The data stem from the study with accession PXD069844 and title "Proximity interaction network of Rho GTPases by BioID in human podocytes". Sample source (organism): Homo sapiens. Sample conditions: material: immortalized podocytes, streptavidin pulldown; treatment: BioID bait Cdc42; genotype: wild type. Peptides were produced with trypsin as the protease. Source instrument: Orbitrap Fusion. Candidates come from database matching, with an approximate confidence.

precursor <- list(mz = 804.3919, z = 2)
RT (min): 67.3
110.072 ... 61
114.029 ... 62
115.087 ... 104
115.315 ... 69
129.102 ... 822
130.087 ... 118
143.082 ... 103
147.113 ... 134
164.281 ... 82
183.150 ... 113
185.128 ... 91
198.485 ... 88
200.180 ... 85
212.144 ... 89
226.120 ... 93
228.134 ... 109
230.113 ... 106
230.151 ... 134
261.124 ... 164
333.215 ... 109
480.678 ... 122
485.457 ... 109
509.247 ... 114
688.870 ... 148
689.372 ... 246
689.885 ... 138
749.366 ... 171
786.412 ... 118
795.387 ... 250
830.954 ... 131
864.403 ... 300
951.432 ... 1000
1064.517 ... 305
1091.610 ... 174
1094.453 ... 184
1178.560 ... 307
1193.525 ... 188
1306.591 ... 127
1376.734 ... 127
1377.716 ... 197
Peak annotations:
147.113	y1
333.215	y3
749.366	y7
864.403	y8
951.432	y9
1064.517	y10
1178.560	y11
143.082	b2
230.113	b3
129.102	y1-H2O
130.087	y1-NH3
115.087	a2
795.387	precursor-H2O^2+
228.134	int(LN)
First choice: AASSLNLSN(+0.98)GETESVK, probability 98%
Intensity explained: 55%
Cleavages seen: 9 of 15
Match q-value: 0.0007
Species: Homo sapiens
Order not shown by the fragments: S4-L5, G10-E13, S14-V15